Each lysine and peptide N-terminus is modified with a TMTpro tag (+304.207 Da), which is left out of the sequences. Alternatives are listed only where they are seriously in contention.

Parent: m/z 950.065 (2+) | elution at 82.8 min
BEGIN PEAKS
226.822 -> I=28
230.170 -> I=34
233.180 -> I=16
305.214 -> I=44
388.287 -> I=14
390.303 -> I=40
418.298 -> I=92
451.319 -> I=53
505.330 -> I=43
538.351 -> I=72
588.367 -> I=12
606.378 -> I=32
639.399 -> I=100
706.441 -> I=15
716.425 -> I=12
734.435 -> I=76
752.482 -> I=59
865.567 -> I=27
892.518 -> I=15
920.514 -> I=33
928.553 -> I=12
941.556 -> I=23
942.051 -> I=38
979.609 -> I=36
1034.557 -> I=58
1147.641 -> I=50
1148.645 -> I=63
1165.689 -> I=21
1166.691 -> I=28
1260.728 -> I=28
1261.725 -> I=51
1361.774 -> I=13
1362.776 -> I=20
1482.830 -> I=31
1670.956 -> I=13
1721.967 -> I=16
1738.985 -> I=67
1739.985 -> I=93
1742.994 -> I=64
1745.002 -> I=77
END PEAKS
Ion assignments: y1 +K at 451.319, y2 +S at 538.351, y3 +T at 639.399, y4 +L at 752.482, y5 +L at 865.567, y6 +N at 979.609, y7 +W at 1165.689, b1 +L at 418.298, b2 +S at 505.330, b3 +T at 606.378, b4 +Q at 734.435, b5 +W at 920.514, b6 +N at 1034.557, b7 +L at 1147.641, b8 +L at 1260.728, b9 +T at 1361.774, b3-H2O at 588.367, b4-H2O at 716.425, a1 at 390.303, a4 at 706.441, a5 at 892.518, parent-NH3++ at 941.556, tag ion at 305.214, parent-NH3++ M+1 at 942.051, b7 M+1 at 1148.645, y7 M+1 at 1166.691, b9 M+1 at 1362.776
Putative peptide: LSTQWNLLTSK
Confidence: 99%
Close rivals: none
Modified residues: only the fixed ones | Calculated monoisotopic mass: 1898.1122 Da | Intensity explained: 68% | Backbone bonds with an ion: 10 of 10 | From protein: Probable signale peptide (Bd2606, Q6MK10) | Residues: 132-142 | Protein's organism: Bdellovibrio bacteriovorus | Measured neutral mass: 1898.115 Da | Stretches of unproven order: none

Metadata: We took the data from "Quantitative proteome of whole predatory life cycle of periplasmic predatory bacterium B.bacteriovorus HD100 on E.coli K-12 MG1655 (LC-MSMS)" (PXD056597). The sample comes from Bdellovibrio bacteriovorus HD100. Digested with trypsin. The measurements were made on Orbitrap Fusion Lumos.